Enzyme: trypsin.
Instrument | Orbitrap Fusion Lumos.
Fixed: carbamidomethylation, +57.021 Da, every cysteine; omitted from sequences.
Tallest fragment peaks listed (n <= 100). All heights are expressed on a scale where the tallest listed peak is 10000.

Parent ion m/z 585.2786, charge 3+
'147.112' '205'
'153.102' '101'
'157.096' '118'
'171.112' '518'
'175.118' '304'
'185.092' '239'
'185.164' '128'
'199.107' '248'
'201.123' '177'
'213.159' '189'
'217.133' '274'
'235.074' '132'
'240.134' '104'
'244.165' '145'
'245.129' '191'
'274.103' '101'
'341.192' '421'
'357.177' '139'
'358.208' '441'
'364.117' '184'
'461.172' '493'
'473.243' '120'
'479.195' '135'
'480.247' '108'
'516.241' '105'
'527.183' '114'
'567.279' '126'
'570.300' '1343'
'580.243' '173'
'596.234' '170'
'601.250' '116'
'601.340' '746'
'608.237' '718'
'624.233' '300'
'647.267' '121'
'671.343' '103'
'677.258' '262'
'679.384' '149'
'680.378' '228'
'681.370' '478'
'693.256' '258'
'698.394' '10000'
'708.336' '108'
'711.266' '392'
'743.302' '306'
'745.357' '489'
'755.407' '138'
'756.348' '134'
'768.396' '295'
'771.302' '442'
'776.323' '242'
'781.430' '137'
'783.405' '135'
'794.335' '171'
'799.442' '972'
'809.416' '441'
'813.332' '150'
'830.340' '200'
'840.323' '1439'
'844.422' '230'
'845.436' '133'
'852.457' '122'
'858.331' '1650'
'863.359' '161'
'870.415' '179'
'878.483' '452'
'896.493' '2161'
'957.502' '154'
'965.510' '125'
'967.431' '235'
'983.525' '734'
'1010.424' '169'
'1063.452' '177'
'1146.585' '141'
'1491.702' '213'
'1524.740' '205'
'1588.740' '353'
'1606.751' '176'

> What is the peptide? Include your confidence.
FPSM[+15.9949]EYSPTPSRPGGK
How sure: 99%

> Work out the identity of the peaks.
y7 = 698.39; y9 = 896.49; b7 = 858.33; b7-H2O = 840.32; y8 = 799.44; y6 = 601.34; y10 = 983.53; b5 = 608.24; internal PT-CO = 171.11; internal PSM[+15.9949]E = 461.17; y7-NH3 = 681.37; y9-H2O = 878.48; b6 = 771.30; y4 = 358.21; internal PSR = 341.19; internal PSM[+15.9949]EYS = 711.27; y15-H2O = 1588.74; a6 = 743.30; internal PSM[+15.9949]EY = 624.23; a2 = 217.13; internal PT = 199.11; internal PS = 185.09; y7-H2O = 680.38; y1 = 147.11; a7 = 830.34; b2 = 245.13; internal SM[+15.9949]E = 364.12; y15 = 1606.75; a5 = 580.24; b7-CH4SO = 794.34; y11 = 1146.59; y8-H2O = 781.43; b4 = 479.20; internal SM[+15.9949] = 235.07; y10-H2O = 965.51; internal PS-CO = 157.10; internal SM[+15.9949]EY = 527.18